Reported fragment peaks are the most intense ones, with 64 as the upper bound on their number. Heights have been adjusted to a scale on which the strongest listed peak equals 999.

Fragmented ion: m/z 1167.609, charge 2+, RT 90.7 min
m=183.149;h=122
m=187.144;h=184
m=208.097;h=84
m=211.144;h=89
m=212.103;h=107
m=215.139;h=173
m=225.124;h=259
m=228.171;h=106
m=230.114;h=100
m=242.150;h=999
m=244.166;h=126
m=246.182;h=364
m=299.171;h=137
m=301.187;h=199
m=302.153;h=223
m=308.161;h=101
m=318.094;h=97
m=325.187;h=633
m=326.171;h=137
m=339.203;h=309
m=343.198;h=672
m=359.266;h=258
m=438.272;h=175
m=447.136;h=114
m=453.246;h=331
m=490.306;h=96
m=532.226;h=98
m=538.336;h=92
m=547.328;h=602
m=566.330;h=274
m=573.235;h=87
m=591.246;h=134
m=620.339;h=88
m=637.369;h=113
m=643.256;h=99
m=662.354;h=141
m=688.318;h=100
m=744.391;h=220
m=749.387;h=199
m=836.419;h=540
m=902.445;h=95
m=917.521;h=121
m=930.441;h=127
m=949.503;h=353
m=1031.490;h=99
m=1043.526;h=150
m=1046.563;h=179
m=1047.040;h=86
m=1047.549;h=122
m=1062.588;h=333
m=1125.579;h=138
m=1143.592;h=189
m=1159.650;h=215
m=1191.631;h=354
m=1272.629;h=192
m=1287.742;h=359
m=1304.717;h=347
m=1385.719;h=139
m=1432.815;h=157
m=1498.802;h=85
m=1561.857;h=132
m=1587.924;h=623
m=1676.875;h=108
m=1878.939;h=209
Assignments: 246.182 -> y_2, 359.266 -> y_3, 490.306 -> y_4, 547.328 -> y_5, 662.354 -> y_6, 749.387 -> y_7, 836.419 -> y_8, 949.503 -> y_9, 1062.588 -> y_10, 1191.631 -> y_11, 1304.717 -> y_12, 1432.815 -> y_13, 1561.857 -> y_14, 1676.875 -> y_15, 1878.939 -> y_17, 1047.040 -> y_19 2+, 242.150 -> b_2, 343.198 -> b_3, 1143.592 -> b_10, 1272.629 -> b_11, 1385.719 -> b_12, 1498.802 -> b_13, 228.171 -> y_2-H2O, 225.124 -> b_2-NH3, 325.187 -> b_3-H2O, 326.171 -> b_3-NH3, 438.272 -> b_4-H2O, 1125.579 -> b_10-H2O, 187.144 -> TL-CO internal, 212.103 -> QT-H2O internal, 215.139 -> TL internal, 230.114 -> QT internal, 302.153 -> GML internal, 318.094 -> SDD internal, 447.136 -> SDDE internal, 1047.549 -> y_19 2+ iso1
Leading candidate: LQTLSDDEKLELLSSDGMLVK (almost certain, 99%)
Chemical formula: C100H172N24O37S | Calculated mass: 2333.2036 Da | Intensity explained: 66% | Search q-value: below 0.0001 | Measured neutral mass: 2333.203 Da | Order taken from the database: L1-Q2, S5-D6, V20-K21

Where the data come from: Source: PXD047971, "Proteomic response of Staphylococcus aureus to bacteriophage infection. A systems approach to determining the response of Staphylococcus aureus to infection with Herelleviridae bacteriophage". The sample was obtained from Staphylococcus aureus. Experimental condition: strain: SA191REV (sequence type 239); material: cells; medium: LB. Digestion enzyme: trypsin. Analysis was carried out on Q Exactive HF.